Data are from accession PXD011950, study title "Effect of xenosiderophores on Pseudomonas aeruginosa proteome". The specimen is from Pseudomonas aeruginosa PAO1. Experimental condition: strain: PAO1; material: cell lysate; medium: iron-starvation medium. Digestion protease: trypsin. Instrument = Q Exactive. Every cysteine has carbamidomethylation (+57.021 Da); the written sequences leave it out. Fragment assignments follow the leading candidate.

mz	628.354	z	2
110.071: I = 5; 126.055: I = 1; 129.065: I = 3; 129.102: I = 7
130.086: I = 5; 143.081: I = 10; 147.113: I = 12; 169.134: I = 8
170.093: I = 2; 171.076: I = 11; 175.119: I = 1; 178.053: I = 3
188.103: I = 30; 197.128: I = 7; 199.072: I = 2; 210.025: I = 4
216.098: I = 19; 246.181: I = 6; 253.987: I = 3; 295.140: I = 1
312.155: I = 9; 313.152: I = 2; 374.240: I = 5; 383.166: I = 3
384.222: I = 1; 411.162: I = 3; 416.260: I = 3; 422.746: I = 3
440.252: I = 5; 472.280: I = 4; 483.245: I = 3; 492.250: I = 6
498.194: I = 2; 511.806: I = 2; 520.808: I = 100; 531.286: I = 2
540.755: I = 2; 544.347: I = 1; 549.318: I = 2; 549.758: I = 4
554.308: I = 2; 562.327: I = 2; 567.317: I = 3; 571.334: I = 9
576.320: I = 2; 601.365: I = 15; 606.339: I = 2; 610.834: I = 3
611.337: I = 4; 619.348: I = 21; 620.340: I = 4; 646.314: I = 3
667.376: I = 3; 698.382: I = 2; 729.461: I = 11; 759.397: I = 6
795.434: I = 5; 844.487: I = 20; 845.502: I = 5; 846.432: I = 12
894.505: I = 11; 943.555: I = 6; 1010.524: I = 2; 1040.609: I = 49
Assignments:
* 147.113 = y1
* 246.181 = y2
* 374.240 = y4
* 544.347 = y6
* 601.365 = y7
* 729.461 = y8
* 844.487 = y9
* 422.746 = y9++
* 943.555 = y10
* 472.280 = y10++
* 1040.609 = y11
* 520.808 = y11++
* 571.334 = y12++
* 216.098 = b2
* 313.152 = b3
* 1010.524 = b11
* 129.102 = y1-H2O
* 130.086 = y1-NH3
* 511.806 = y11-H2O++
* 562.327 = y12-H2O++
* 199.072 = b2-NH3
* 295.140 = b3-H2O
* 188.103 = a2
* 619.348 = parent-H2O++
* 129.065 = internal GA
* 169.134 = internal PV-CO
* 197.128 = internal PV
* 312.155 = internal PVD
* 440.252 = internal PVDK
Putative peptide: NTPVDKGGIGAVK
Confidence: very strong, 99%
Modifications: none
Intensity explained: 73%
Backbone bonds with an ion: 10 of 12
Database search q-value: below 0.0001
Protein match: Thioredoxin peroxidase (PA3529, Q9HY81)
Protein positions: 88-100
Organism: Pseudomonas aeruginosa
Residues whose order the peaks leave open: G8-I9, G10-A11
Probable co-eluting peptide: SADHSLDDAAVR [z=2] - y1 175.119, b4 411.162, y4 416.260, b5 498.194, y5 531.286, y6 646.314, y7 759.397, y8 846.432